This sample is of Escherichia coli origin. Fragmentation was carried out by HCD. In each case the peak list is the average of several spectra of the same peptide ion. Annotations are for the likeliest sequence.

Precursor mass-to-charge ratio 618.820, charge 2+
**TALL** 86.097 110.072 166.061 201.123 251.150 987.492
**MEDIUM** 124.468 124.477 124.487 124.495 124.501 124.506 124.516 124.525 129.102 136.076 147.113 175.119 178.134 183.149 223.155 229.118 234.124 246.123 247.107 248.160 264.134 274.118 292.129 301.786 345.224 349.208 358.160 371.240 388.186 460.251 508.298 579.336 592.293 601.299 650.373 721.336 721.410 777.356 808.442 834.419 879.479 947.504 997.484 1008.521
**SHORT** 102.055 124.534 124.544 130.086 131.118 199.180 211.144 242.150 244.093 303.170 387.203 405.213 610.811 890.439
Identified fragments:
  175.119 y1
  371.240 y3
  508.298 y4
  579.336 y5
  650.373 y6
  721.410 y7
  808.442 y8
  879.479 y9
  1008.521 y10
  229.118 b2
  358.160 b3
  201.123 a2
  86.097 immonium L/I
  102.055 immonium E
  110.072 immonium H
Leading candidate: DLEASAAAHPVR - near certain
PTMs: none
Matched intensity: 35%
Bond coverage: 9 of 11
Order not fixed by the main ion series: D1-L2, P10-V11